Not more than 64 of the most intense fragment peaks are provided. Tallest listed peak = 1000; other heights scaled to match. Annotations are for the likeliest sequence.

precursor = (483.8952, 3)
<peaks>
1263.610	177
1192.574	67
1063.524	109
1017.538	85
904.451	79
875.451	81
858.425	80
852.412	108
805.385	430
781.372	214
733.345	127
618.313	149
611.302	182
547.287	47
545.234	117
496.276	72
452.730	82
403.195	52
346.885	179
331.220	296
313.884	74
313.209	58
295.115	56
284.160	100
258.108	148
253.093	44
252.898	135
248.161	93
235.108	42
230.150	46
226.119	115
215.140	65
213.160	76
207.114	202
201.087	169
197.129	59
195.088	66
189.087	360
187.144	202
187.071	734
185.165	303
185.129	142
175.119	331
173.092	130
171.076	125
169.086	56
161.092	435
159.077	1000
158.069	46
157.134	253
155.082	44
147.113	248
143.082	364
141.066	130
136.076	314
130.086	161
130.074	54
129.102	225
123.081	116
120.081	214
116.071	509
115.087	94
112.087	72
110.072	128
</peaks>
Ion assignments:
m/z 112.087: R-NH3 immonium
m/z 120.081: F immonium
m/z 159.077: a2
m/z 175.119: y1
m/z 187.071: b2
m/z 258.108: b3
m/z 313.209: y2-H2O
m/z 331.220: y2
m/z 545.234: int. PQFGD
m/z 858.425: y7-NH3
m/z 875.451: y7
m/z 1063.524: y9
m/z 1192.574: y10
m/z 1263.610: y11
Assignment: DAAESTPQFGDRR (prob. 99%)
PTMs: none
Chemical formula: C59H92N20O23
Mass error: -0.4 ppm
Explained intensity: 31%
Bond coverage: 6 of 12
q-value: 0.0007
Stretches of unproven order: D1-A2, S5-T6, P7-D11

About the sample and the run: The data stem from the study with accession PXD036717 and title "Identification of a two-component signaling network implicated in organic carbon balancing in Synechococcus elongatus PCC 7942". The specimen is from Synechococcus elongatus PCC 7942 = FACHB-805. Conditions of this sample: strain: PCC 7942; material: cells; genotype: sucrose export strain (CscB-SPS); extract: streptavidin-enriched biotinylated proteins; comparison: ManS-APEX2 bait versus parent strain without fusion. The protease here was trypsin. Measured on Q Exactive. Note that fragments of known charge are reported as if singly charged.